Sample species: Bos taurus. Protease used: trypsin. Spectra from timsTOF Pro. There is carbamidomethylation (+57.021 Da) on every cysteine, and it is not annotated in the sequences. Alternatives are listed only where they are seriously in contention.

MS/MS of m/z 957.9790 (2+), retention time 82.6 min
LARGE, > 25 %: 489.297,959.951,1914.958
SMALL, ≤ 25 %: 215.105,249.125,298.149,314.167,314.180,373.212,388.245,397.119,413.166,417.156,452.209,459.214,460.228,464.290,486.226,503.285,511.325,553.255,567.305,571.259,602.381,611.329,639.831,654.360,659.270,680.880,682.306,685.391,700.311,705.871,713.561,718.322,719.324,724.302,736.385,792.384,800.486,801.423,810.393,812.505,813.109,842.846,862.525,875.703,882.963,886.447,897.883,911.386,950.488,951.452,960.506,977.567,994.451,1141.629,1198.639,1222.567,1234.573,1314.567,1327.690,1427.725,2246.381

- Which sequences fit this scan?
  VDVSSTEGYDLFITQLK, near certain

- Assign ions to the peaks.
  215.105 b2
314.167 b3
388.245 y3
489.297 y4
571.259 b6-H2O
602.381 y5
700.311 b7-H2O
705.871 y12-NH3++
718.322 b7
792.384 y14-H2O++
862.525 y7
977.567 y8
1427.725 y12
1914.958 precursor

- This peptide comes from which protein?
  Dual E2 ubiquitin-conjugating enzyme/E3 ubiquitin-protein ligase BIRC6 (BIRC6, E1BE13), residues 181 to 197.

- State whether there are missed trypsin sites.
  Zero missed sites.